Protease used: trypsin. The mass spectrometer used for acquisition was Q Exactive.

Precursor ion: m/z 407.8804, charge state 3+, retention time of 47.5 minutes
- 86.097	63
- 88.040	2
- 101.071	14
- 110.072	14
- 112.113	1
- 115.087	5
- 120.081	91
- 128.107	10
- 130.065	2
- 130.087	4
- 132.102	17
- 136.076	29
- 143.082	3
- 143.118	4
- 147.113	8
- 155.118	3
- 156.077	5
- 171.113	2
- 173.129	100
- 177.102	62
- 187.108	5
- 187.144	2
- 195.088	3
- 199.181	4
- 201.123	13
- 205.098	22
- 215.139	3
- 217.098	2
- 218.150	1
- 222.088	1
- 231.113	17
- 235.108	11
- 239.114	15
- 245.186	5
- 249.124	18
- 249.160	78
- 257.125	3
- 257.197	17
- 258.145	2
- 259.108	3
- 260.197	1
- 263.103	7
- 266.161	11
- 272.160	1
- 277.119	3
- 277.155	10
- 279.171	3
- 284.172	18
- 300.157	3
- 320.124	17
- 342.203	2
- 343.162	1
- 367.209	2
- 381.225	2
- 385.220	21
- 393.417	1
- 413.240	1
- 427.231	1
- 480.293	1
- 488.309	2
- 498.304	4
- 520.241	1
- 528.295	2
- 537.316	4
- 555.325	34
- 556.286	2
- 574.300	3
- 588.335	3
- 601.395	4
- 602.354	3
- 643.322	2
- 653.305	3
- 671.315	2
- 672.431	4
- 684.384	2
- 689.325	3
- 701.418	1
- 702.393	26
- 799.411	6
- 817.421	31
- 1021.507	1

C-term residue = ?
That is lysine (K).

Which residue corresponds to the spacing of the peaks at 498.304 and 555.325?
Gap of 57.021 observed, consistent with residue mass 57.021 for glycine (G).

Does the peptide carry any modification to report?
None.

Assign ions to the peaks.
147.113 y1 +K | 284.172 y2 +H | 385.220 y3 +T | 498.304 y4 +I | 555.325 y5 +G | 702.393 y6 +F | 817.421 y7 +D | 1021.507 y9 +GF | 201.123 b2 +TV | 258.145 b3 +G | 520.241 b5 +FD | 130.087 y1-NH3 | 266.161 y2-H2O | 367.209 y3-H2O | 480.293 y4-H2O | 537.316 y5-H2O | 684.384 y6-H2O | 799.411 y7-H2O | 173.129 a2 | 143.118 internal GI-CO | 171.113 internal GI | 177.102 internal GF-CO | 187.144 internal IT-CO | 205.098 internal GF | 215.139 internal IT | 235.108 internal FD-CO | 239.114 internal TH | 263.103 internal FD | 272.160 internal GIT | 320.124 internal GFD | 86.097 immonium L/I | 88.040 immonium D | 110.072 immonium H | 120.081 immonium F

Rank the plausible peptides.
TVGFDFGITHK
Reliability: 99%

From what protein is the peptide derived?
Outer membrane protein assembly factor BamA (yaeT, A0A0B7GPX9, Treponema phagedenis), residues 497 to 507; number of other genes with the same peptide: 1.

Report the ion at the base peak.
It is a2 at m/z 173.129: the first 2 residues (TV), charge 1+, minus CO.

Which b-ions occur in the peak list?
b2, b3 and b5.